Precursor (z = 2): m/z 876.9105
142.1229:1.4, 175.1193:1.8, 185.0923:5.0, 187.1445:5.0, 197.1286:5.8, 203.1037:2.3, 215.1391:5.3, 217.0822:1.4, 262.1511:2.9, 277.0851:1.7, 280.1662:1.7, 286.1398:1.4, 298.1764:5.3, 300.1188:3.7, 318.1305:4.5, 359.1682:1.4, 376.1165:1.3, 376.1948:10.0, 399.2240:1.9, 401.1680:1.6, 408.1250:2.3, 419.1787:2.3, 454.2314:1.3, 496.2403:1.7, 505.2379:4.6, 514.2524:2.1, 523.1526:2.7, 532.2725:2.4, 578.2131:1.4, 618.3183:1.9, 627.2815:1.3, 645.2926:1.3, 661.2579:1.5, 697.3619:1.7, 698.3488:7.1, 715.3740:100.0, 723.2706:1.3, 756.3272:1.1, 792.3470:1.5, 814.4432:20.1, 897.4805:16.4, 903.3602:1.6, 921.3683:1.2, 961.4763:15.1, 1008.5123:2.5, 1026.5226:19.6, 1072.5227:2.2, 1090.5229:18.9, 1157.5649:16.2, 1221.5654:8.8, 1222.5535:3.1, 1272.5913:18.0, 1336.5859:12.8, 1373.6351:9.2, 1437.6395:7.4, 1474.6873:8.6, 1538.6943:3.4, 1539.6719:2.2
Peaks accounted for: y1 = 175.1193 | y2 = 262.1511 | y3 = 376.1948 | y4 = 505.2379 | y5 = 618.3183 | y6 = 715.3740 | y7 = 814.4432 | y8 = 961.4763 | y9 = 1090.5229 | y10 = 1221.5654 | y11 = 1336.5859 | y12 = 1437.6395 | y13 = 1538.6943 | b2 = 215.1391 | b7 = 792.3470 | y3-NH3 = 359.1682 | y6-H2O = 697.3619 | y6-NH3 = 698.3488 | y8-CH4SO = 897.4805 | y9-CH4SO = 1026.5226 | y10-CH4SO = 1157.5649 | y11-CH4SO = 1272.5913 | y12-CH4SO = 1373.6351 | y13-CH4SO = 1474.6873 | b2-H2O = 197.1286 | b3-H2O = 298.1764 | b4-H2O = 399.2240 | b5-H2O = 514.2524 | b6-H2O = 645.2926 | b8-H2O = 921.3683 | a2 = 187.1445 | int. TT-H2O = 185.0923 | int. TT = 203.1037 | int. TD = 217.0822 | int. EM[+15.9949] = 277.0851 | int. TTD-H2O = 300.1188 | int. TTD = 318.1305 | int. DME = 376.1165 | int. MEM[+15.9949] = 408.1250 | int. TTTD = 419.1787 | int. PLEN = 454.2314 | int. DMEM[+15.9949] = 523.1526
Peptide call: LTTTDMEM[+15.9949]VPLENSR
Probability: 99%
Other possibilities: n/a
Mods: oxidation on M8; Molecular formula: C71H121N19O28S2; Theoretical neutral mass: 1751.8070 Da; Error: -0.3 ppm; Cleavages seen: 13 of 14; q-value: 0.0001; From protein: Leucine-rich PPR motif-containing protein, mitochondrial (LOC113497831, A0A7E5VYJ3); Location: 630-644; Measured neutral mass: 1751.806 Da; Stretches of unproven order: L1-T2

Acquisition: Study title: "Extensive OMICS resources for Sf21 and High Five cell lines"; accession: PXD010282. Species listed for the study: Spodoptera frugiperda and Trichoplusia ni. Sample conditions: strain: High Five; material: cells; extract: tryptic peptides, high pH reversed-phase prefractionated; method: MaxQuant Andromeda peak list, HCD FTMS. Digestion protease: trypsin. These are deconvoluted peaks, so an ion of higher charge, the precursor included, can appear at its 1+ m/z.